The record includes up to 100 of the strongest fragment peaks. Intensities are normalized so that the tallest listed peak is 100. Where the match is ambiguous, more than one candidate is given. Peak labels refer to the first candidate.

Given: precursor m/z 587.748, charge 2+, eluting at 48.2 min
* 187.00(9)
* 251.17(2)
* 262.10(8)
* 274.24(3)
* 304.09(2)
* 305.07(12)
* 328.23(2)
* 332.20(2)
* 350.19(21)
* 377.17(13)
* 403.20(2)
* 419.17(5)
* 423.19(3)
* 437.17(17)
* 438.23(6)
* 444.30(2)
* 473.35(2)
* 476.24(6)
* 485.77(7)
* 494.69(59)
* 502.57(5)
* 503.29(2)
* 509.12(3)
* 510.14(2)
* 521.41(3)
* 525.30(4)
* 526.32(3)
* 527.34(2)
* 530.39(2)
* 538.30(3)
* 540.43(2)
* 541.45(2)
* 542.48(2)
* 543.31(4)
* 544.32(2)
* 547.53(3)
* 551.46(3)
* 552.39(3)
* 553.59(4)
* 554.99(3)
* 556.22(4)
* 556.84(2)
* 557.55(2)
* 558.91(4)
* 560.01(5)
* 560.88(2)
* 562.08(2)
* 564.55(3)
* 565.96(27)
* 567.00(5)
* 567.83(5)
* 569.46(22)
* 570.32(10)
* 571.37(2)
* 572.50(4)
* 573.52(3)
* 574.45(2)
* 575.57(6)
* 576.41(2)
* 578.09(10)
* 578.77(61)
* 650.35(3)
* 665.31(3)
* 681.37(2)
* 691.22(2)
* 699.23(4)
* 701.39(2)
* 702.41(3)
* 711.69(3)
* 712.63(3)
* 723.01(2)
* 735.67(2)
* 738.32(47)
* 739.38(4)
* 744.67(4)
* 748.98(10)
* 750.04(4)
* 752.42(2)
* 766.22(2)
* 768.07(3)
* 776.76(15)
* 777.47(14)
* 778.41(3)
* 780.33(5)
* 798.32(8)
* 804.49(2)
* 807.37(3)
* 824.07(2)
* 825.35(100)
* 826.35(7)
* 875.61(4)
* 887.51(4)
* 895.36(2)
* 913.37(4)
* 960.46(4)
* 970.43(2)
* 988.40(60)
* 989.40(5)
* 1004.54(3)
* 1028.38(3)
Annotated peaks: 262.10 (y(2) +DK), 377.17 (y(3) +D), 476.24 (y(4) +V), 738.32 (y(6) +FD), 825.35 (y(7) +S), 988.40 (y(8) +Y), 494.69 (y(8)++), 187.00 (b(2) +DA), 350.19 (b(3) +Y), 437.17 (b(4) +S), 699.23 (b(6) +FD), 798.32 (b(7) +V), 913.37 (b(8) +D), 1028.38 (b(9) +D), 807.37 (y(7)-H2O), 970.43 (y(8)-H2O), 332.20 (b(3)-H2O), 419.17 (b(4)-H2O), 780.33 (b(7)-H2O), 895.36 (b(8)-H2O), 578.77 (p-H2O++), 438.23 (b(4) iso1), 739.38 (y(6) iso1), 826.35 (y(7) iso1), 989.40 (y(8) iso1)
Call: DAYSFDVDDK
Match confidence: secure, 99%
Modifications: none
Intensity explained: 59%
Protein: Proline--tRNA ligase 1 (proS1, Q18CD2)
Location: 159-168
Organism: Clostridioides difficile
Precursor neutral mass: 1173.481 Da

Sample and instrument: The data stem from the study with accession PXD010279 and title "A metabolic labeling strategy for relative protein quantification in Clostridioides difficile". The origin of the sample is Clostridioides difficile 630. Sample details: strain: 630Δerm; material: cells; extract: cytosolic protein fraction; medium: brain heart infusion (BHI) complex medium; time: early stationary phase; internal standard: 15N-labelled cells grown on 15N-CDCM. The digestion used trypsin. The peptide ions were fragmented by CID; the mass spectrometer was LTQ Orbitrap Velos. Fragments were measured at unit resolution, so match them within 0.5 m/z.